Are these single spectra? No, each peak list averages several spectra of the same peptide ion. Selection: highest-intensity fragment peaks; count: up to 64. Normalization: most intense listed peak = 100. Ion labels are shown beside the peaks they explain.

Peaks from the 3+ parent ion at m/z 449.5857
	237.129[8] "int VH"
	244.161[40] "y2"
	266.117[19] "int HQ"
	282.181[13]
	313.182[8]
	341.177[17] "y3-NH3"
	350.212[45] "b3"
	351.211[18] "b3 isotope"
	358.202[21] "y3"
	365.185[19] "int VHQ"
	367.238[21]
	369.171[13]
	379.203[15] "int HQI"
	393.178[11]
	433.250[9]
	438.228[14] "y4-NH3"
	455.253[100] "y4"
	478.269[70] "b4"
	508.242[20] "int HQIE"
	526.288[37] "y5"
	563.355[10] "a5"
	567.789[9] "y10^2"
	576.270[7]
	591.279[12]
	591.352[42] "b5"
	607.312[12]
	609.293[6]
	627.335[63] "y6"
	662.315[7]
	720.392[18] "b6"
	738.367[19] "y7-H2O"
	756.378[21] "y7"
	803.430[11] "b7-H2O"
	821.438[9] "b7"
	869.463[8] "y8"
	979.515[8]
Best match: LVHQIETAPNPK
Probability: 99%
Molecular formula: C60H99N17O18
Share of listed intensity explained: 84%
Bonds covered: 9 of 11
Order taken from the database: L1-V2, P11-K12

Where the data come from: The sample was prepared from Zea mays. Acquired with CID fragmentation.